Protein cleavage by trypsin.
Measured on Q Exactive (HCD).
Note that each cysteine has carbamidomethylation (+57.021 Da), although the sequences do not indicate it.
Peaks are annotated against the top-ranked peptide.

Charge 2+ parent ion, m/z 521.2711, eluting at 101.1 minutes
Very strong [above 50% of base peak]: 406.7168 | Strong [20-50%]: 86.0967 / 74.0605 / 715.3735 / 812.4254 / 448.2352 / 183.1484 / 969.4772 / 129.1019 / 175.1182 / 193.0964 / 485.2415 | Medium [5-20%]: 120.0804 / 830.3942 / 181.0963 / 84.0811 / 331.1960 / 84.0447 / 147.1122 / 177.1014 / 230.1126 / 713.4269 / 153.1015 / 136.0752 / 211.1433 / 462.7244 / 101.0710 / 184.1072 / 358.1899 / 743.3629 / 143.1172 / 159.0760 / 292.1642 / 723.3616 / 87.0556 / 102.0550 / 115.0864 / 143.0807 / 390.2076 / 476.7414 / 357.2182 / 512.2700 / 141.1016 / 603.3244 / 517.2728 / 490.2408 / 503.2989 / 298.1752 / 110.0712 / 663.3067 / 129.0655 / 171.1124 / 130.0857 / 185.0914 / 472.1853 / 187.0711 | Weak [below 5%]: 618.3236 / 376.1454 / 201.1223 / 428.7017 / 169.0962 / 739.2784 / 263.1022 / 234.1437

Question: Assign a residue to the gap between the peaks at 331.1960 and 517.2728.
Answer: The two peaks differ by 186.0768; this matches tryptophan (W), residue mass 186.0793.

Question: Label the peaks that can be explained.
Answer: 147.1122 is y1, 234.1437 is y2, 331.1960 is y3, 517.2728 is y4, 618.3236 is y5, 715.3735 is y6, 358.1899 is y6²⁺, 812.4254 is y7, 406.7168 is y7²⁺, 129.0655 is b2, 230.1126 is b3, 129.1019 is y1-H2O, 130.0857 is y1-NH3, 448.2352 is y8-H2O²⁺, 476.7414 is y9-H2O²⁺, 101.0710 is a2, 74.0605 is imm T, 84.0811 is imm K-NH3

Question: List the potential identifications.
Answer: AGTPPTWPSK
P(correct): 0.99

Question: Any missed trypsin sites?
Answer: No.

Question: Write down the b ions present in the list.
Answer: b2 and b3.